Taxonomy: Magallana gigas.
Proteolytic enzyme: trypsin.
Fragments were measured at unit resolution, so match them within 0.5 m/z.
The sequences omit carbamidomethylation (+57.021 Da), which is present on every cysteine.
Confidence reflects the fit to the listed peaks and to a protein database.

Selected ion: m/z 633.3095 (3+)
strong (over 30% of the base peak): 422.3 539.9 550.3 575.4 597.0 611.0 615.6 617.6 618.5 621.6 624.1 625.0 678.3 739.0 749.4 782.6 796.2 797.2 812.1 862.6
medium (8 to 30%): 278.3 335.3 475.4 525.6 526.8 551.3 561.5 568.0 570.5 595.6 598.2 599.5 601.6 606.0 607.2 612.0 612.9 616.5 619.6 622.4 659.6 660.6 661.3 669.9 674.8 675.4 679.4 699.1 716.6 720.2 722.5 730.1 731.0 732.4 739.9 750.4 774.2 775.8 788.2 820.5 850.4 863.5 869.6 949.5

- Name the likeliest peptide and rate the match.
  1. GVAHSVEGIVEAAQQSCR 0.99

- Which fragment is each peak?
  b13(2+) 611.0; b15(2+) 739.0; b12(2+) 575.4; b16(2+) 782.6; y3 422.3; y5 678.3; b11(2+) 539.9; y4 550.3; b17(2+) 862.6; y6 749.4; y2 335.3; b9 850.4; b10(2+) or y8(2+) 475.4; y7 820.5; b14(2+) or y12(2+) 674.8; y8 949.5; y5-NH3 661.3; y6 iso1 750.4; y5 iso1 679.4; y6-NH3 732.4

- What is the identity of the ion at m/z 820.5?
  The identity of the m/z 820.5 peak is y7: the last 7 residues (AAQQSCR), charge 1+.

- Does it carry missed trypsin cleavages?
  Missed cleavages: none.

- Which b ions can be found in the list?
  b9, b11, b12, b13, b15, b16 and b17.

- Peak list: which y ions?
  y2, y3, y4, y5, y6, y7 and y8.